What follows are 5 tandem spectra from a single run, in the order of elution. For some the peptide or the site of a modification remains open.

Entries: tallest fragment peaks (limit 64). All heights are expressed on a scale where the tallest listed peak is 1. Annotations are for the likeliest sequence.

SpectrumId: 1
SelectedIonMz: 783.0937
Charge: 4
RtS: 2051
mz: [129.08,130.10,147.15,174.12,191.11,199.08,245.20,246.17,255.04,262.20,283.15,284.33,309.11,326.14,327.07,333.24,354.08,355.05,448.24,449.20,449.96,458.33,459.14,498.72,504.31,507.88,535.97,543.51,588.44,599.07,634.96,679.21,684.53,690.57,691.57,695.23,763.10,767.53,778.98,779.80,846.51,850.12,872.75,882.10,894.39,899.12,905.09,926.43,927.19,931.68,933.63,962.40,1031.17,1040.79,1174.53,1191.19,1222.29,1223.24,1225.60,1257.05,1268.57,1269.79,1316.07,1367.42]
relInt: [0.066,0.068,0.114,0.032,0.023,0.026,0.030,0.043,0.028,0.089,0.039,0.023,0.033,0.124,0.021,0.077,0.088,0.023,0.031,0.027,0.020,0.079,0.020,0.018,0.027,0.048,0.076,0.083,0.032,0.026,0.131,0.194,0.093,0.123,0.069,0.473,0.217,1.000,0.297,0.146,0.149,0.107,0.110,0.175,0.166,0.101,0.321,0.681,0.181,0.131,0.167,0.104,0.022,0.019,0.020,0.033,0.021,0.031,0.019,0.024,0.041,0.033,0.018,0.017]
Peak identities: none made
What it could be: no reliable match

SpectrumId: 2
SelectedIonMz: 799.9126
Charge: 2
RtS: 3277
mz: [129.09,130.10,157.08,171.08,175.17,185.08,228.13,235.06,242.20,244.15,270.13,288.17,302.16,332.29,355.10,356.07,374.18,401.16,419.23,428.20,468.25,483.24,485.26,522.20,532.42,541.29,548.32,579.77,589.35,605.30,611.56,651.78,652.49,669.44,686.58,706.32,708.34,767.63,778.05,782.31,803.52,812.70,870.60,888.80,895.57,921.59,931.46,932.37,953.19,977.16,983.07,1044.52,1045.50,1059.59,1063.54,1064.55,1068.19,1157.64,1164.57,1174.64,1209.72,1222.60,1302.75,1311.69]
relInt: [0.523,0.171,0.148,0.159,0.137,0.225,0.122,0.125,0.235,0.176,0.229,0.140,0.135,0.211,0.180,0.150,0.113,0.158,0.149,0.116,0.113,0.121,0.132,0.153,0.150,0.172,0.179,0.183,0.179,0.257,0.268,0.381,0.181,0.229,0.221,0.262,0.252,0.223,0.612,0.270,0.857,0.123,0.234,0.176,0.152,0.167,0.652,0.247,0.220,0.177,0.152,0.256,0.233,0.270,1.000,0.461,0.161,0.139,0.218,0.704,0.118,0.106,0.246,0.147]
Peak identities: 175.17 y1 +R; 895.57 y8; 1063.54 y10 +PA; 532.42 y10++; 1164.57 y11 +T; 1311.69 y12 +F; 288.17 b3 +TSV; 157.08 y1-H2O; 171.08 b2-H2O; 270.13 b3-H2O; 605.30 a6; 1064.55 y10 isotope
What it could be:
- TSVFTPAYGSVTNVR - 0.85
- something else - 0.15
Modified residues: none
Share of listed intensity explained: 21%
Cleavages seen: 5 of 14

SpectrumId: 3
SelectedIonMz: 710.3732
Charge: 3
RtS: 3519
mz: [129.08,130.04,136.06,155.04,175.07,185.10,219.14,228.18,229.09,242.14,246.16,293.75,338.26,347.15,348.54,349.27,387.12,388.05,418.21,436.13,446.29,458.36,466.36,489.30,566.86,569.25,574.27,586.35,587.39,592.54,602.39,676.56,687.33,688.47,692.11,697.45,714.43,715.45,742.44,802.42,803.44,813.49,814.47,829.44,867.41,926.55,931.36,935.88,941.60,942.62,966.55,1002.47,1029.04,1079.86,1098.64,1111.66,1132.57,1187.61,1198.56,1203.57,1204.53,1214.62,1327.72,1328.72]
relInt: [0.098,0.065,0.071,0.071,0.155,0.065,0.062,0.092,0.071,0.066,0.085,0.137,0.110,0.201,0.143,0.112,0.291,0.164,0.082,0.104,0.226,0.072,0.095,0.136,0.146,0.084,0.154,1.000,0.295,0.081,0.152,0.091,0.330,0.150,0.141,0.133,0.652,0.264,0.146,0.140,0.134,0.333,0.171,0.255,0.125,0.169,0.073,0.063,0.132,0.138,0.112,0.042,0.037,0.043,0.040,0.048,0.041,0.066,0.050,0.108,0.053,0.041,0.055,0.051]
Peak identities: none made
What it could be: not identified

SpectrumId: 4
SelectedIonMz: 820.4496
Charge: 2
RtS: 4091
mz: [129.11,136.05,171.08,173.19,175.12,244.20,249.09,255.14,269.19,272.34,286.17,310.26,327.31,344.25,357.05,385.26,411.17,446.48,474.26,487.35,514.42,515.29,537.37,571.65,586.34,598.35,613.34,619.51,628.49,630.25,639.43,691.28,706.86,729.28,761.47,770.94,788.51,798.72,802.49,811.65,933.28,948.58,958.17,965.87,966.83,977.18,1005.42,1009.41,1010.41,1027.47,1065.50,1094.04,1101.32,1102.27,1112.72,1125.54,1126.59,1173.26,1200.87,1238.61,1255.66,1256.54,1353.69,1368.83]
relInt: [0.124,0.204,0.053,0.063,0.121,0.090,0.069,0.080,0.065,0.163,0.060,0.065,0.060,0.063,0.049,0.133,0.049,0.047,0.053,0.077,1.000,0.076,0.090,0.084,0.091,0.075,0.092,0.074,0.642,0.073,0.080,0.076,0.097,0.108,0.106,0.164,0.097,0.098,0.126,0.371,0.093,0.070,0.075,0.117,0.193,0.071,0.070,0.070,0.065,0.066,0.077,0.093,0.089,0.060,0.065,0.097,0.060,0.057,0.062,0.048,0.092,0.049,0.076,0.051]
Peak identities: 175.12 y1 +R; 272.34 y2 +P; 1027.47 y8; 514.42 y8++; 171.08 b2 +LG; 613.34 b6; 1368.83 b12; 255.14 y2-NH3; 1125.54 y9-NH3; 1353.69 y11-NH3; 385.26 b4 or y3; 628.49 y10++ or b11++; 1255.66 y10 or b11; 811.65 prec-H2O++; 1126.59 y9-NH3 isotope
What it could be:
- LGVDLDAQTWRIPR - 0.99
Modified residues: none
Share of listed intensity explained: 43%
Cleavages seen: 4 of 13

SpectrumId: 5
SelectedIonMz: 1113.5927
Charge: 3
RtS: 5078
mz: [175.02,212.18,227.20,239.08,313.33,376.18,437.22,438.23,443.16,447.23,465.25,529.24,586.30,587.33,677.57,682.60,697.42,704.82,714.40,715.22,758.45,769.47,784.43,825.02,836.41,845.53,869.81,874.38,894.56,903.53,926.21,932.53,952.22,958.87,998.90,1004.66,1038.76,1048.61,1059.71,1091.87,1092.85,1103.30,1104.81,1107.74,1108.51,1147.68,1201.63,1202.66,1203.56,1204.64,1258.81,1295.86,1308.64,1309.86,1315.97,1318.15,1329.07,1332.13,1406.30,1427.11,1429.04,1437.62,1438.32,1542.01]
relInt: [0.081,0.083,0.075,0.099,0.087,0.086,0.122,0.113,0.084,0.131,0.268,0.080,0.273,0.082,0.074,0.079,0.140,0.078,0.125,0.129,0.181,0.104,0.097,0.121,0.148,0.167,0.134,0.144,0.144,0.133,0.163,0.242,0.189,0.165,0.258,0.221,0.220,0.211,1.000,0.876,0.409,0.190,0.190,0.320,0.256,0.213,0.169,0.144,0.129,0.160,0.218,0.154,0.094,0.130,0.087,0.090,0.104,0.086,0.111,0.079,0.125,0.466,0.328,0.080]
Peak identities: none made
What it could be: unknown

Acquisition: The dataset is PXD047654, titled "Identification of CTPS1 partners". The sample was taken from Homo sapiens. Conditions of this sample: strain: HEK293T; material: cells; extract: GFP-Trap immunoprecipitate, on-bead tryptic digest. Proteolysis: trypsin. Instrument: Orbitrap Fusion; fragmentation: HCD. Fragments were measured at unit resolution, so match them within 0.5 m/z.